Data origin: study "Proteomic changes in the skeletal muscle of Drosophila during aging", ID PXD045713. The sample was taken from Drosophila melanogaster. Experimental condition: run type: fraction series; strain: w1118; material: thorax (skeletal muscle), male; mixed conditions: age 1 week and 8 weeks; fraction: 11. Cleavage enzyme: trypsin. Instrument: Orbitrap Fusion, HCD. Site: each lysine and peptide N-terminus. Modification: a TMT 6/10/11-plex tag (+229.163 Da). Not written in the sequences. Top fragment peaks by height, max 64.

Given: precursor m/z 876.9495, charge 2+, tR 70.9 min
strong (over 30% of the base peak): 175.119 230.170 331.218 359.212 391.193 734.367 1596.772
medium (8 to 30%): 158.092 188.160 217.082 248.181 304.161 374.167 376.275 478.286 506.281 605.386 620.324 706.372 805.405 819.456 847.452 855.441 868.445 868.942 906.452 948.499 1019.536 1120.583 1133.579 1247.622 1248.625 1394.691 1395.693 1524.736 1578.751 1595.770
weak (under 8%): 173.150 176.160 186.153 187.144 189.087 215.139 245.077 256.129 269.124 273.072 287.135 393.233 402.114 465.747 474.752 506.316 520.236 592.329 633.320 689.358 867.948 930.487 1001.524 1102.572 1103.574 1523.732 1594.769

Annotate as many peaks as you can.
  158.09 y1-NH3
  175.12 y1
  187.14 LT-CO internal
  189.09 ES-CO internal
  215.14 LT internal
  217.08 ES internal
  230.17 whole tag
  287.14 y2-NH3
  304.16 y2
  331.22 a1
  359.21 b1
  374.17 y3-NH3
  391.19 y3
  478.29 a2
  506.28 b2
  520.24 y4
  592.33 a3
  620.32 b3
  633.32 y5
  706.37 a4
  734.37 b4
  805.41 y7
  819.46 a5
  847.45 b5
  867.95 p-H2O++
  868.45 p-NH3++
  868.94 p-NH3++ isotope
  906.45 y8
  930.49 b6-H2O
  948.50 b6
  1001.52 b7-H2O
  1019.54 b7
  1102.57 b8-H2O
  1103.57 b8-H2O isotope
  1120.58 b8
  1133.58 y10
  1247.62 y11
  1248.63 y11 isotope
  1394.69 y12
  1395.69 y12 isotope

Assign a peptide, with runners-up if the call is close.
{"EFNNLTATLESER": 0.99}